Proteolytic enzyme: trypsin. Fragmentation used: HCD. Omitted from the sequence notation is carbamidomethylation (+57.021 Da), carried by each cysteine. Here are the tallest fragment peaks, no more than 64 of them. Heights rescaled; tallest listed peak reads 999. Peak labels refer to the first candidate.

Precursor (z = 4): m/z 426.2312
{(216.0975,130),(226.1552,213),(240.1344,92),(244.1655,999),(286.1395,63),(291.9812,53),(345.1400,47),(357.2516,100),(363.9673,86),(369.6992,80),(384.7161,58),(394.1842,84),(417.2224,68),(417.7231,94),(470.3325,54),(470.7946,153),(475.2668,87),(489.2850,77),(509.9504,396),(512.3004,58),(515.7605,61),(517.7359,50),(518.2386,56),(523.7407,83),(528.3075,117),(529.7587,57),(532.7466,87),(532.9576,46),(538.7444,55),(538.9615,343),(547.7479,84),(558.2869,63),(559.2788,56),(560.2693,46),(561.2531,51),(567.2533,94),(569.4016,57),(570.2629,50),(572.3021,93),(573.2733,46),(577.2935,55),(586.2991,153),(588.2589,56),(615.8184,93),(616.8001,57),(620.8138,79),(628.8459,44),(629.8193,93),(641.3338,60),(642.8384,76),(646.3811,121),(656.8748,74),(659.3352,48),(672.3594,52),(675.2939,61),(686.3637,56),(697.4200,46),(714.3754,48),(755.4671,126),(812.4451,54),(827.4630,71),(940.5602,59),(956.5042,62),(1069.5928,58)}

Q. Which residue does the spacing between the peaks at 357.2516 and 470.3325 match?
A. The residue mass of leucine or isoleucine (L/I) is 113.0841, which matches the gap of 113.0809.

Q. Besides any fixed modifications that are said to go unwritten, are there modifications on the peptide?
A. Yes. The peptide carries the following: deamidation on N7.

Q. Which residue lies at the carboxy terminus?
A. Residue: lysine (K).

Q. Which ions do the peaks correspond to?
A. 244.1655 = y2 +PK; 357.2516 = y3 +I; 470.3325 = y4 +I; 569.4016 = y5 +V; 755.4671 = y7 +GE; 470.7946 = y9^2 +GK; 528.3075 = y10^2 +N(deam); 656.8748 = y12^2 +EK; 509.9504 = y14^3 +SQ; 538.9615 = y15^3 +S; 567.2533 = b11^2; 226.1552 = y2-H2O; 216.0975 = int. SQ; 286.1395 = int. GEV; 345.1400 = int. SQE

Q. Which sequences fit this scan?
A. SSSQEKN(deam)GKGEVIIPK
Confidence: 99%

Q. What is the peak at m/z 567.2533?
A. m/z 567.2533 is assigned as b11^2, that is, the first 11 residues (SSSQEKNGKGE), charge 2+.

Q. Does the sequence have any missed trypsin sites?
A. No cut occurred after K6 and K9, so the count is 2.

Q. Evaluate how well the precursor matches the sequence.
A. Calculated m/z 426.2309 implies an error of +0.7 ppm.